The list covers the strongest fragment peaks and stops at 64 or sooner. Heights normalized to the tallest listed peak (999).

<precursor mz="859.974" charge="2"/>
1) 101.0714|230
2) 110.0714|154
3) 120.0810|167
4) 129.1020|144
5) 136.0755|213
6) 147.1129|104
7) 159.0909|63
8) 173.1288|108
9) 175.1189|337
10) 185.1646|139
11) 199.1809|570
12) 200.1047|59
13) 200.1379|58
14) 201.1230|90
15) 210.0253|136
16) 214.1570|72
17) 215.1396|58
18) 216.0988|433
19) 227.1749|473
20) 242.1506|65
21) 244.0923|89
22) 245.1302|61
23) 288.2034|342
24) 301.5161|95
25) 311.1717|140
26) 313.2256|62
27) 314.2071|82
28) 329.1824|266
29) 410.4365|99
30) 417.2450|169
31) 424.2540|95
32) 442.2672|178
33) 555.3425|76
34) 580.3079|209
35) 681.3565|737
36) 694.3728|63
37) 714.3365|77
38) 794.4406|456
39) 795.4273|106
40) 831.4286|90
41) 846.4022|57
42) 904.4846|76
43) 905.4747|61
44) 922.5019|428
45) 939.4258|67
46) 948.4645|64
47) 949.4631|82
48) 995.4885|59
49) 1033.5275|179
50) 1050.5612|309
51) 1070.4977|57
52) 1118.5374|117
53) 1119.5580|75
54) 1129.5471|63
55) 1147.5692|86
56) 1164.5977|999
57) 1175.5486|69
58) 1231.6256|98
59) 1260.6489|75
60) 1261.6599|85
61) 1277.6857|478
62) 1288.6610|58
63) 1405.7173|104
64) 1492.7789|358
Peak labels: none
Rank 1: unidentified

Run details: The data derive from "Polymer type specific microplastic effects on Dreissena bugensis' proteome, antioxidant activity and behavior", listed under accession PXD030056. Taxonomy: Dreissena rostriformis bugensis. Conditions of this sample: material: digestive gland. Proteins were digested with trypsin. The peptides were measured on Q Exactive HF-X.